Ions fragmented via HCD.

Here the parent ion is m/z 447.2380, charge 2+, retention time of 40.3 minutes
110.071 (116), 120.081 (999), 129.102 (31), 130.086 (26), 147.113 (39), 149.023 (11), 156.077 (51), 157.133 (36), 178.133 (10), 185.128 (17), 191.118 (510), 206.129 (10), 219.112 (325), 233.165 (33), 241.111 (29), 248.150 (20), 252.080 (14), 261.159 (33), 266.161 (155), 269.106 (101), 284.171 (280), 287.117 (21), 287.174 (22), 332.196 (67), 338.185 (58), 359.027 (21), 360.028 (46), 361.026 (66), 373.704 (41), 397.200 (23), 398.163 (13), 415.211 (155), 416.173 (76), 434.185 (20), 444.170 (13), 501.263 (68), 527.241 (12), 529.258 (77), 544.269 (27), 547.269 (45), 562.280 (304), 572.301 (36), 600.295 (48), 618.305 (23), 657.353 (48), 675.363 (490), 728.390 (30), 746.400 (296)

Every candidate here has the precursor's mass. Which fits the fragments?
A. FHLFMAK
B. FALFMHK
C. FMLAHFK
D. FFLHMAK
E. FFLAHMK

(B)

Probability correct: 0.99
Matched peaks: 110.071 is imm(H) | 120.081 is imm(F) | 129.102 is y1-H2O | 130.086 is y1-NH3 | 147.113 is y1 | 157.133 is int AL-CO | 185.128 is int AL | 191.118 is a2 | 219.112 is b2 | 233.165 is int LF-CO | 241.111 is int MH-CO | 261.159 is int LF | 266.161 is y2-H2O | 269.106 is int MH | 284.171 is y2 | 332.196 is b3 | 338.185 is y5²⁺ | 373.704 is y6²⁺ | 397.200 is y3-H2O | 415.211 is y3 | 416.173 is int FMH | 529.258 is int LFMH | 544.269 is y4-H2O | 562.280 is y4 | 675.363 is y5 | 746.400 is y6